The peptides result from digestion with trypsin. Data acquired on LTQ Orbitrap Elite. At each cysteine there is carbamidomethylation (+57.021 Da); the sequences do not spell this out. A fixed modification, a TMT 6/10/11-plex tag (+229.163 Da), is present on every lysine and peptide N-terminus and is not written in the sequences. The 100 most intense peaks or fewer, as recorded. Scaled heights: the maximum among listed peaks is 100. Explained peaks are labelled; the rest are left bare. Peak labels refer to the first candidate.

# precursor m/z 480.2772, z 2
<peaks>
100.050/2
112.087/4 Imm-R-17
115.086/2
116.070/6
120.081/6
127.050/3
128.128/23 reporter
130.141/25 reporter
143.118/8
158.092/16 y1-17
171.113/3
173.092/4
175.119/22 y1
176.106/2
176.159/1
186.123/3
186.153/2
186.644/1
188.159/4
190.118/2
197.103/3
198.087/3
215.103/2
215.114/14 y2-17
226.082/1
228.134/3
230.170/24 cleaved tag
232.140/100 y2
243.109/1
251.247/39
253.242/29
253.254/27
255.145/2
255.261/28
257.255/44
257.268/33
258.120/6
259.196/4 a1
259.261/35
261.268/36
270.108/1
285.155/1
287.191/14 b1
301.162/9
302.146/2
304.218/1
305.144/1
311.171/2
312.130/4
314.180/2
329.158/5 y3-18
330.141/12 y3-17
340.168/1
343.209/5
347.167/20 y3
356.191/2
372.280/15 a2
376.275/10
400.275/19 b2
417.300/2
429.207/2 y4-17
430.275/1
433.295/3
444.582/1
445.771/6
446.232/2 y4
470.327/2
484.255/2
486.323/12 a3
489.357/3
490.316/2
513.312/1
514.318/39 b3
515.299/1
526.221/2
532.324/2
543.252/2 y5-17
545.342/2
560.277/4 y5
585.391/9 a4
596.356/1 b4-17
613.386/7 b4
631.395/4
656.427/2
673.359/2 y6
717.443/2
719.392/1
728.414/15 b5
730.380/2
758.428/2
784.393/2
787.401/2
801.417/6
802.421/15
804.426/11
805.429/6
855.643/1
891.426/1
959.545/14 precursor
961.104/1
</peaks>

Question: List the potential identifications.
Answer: {"GINVN(+0.98)GR": "99%"}

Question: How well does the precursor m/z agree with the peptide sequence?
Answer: The error is 0.0 ppm relative to the theoretical m/z of 480.2772.